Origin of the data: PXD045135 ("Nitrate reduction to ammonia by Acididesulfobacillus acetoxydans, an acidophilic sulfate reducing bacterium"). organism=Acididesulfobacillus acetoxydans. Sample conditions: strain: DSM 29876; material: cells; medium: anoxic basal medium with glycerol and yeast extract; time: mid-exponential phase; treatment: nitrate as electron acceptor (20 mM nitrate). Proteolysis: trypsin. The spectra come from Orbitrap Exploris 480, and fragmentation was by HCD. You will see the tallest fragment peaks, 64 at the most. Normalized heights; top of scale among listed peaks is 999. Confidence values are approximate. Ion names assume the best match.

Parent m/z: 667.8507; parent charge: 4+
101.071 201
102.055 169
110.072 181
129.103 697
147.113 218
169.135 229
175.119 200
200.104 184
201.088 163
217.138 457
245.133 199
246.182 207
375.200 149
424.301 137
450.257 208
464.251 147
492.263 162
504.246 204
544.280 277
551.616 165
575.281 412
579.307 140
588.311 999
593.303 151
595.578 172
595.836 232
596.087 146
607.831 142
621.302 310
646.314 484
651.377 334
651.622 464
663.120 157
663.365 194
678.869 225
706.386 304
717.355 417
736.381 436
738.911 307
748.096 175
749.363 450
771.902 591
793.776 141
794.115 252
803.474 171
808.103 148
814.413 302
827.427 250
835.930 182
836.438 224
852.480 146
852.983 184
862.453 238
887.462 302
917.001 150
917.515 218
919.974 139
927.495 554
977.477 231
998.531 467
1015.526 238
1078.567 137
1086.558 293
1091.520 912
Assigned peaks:
* 771.902 = y16(2+)
* 927.495 = b9
* 646.314 = y6
* 998.531 = b10
* 736.381 = y15(2+)
* 717.355 = y7
* 575.281 = y5
* 814.413 = b8
* 887.462 = y9
* 1086.558 = y11
* 827.427 = b17(2+)
* 862.453 = y18-18(2+)
* 1015.526 = y10
* 678.869 = y14(2+)
* 836.438 = y17(2+) iso1
* 504.246 = y4
* 101.071 = Imm-Q
* 175.119 = y1
* 835.930 = y17(2+)
* 102.055 = Imm-E
* 201.088 = b2
* 375.200 = y3
* 464.251 = b9(2+)
* 607.831 = y12(2+)
* 919.974 = b19(2+)
Candidates: {"AEALRSEGLAQADAAKAQGLAAAEAER": 0.99}
Modifications: none
Elemental formula: C110H186N36O41
Calculated monoisotopic mass: 2667.3576 Da
Precursor mass error: +6.0 ppm
Matched intensity: 40%
Backbone bonds with an ion: 18 of 26
From protein: Flotillin, C-terminal domain protein (DEACI_0823, A0A8S0WWC2)
Protein's organism: Acididesulfobacillus acetoxydans
Precursor neutral mass: 2667.374 Da
Order not shown by the fragments: A1-E2, A3-G8, A25-E26
Probably mixed in: LMNDLQESVMR/2 at m/z 668.32, with b2 245.133, y4 492.263, y5 621.302, y6 749.363, y8 977.477, y9 1091.520